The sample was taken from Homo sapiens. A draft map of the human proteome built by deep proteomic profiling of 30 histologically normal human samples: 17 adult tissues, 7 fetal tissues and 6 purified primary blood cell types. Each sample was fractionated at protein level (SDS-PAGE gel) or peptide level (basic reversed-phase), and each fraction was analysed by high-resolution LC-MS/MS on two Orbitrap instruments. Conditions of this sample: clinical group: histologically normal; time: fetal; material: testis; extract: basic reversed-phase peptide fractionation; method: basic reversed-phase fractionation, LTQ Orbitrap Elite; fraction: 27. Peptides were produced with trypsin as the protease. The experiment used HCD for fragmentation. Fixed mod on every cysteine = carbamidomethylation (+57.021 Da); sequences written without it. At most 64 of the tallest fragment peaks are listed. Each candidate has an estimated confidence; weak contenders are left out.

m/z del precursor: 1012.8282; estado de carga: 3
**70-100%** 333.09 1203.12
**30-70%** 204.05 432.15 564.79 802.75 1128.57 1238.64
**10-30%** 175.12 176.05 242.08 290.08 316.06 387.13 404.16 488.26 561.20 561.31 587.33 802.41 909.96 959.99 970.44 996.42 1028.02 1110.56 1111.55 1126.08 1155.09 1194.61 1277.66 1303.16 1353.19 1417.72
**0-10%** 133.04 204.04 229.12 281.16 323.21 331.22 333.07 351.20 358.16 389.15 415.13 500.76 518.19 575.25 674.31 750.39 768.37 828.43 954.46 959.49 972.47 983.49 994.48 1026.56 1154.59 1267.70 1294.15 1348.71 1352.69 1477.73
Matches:
1. (carb)-CEVEAPGPVHVYWLLDGAPVQDTERR: confident, 99%
Theoretical neutral mass: 3035.4560 Da
Precursor mass error: +2.2 ppm
Intensity explained: 70%
From protein: Inactive tyrosine-protein kinase 7 (PTK7, Q13308)
Protein's organism: Homo sapiens
Precursor neutral mass: 3035.463 Da
Order taken from the database: P8-V9, W13-D16, G17-A18, P19-D22, T23-E24
Peaks accounted for:
imm C(cam) 133.04
y1 175.12
a1 176.05
b1 204.05
y4^2+ 281.16
y2 331.22
b2 333.09
internal-PGPV 351.20
a3 404.16
b3 432.15
internal-PGPVH 488.26
y8^2+ 500.76
b4 561.20
y4 561.31
y10^2+ 564.79
internal-PGPVHV 587.33
y14^2+ 828.43
y15^2+ 909.96
y16^2+ 959.49
y16^2+ iso1 959.99
y8-NH3 983.49
y17^2+ 1028.02
y10-H2O 1110.56
y10-NH3 1111.55
y19^2+ 1126.08
y10 1128.57
y20^2+ 1154.59
y21-NH3^2+ 1194.61
y21^2+ 1203.12
y22^2+ 1238.64
y23-H2O^2+ 1294.15
y23^2+ 1303.16
y24^2+ 1352.69
y24^2+ iso1 1353.19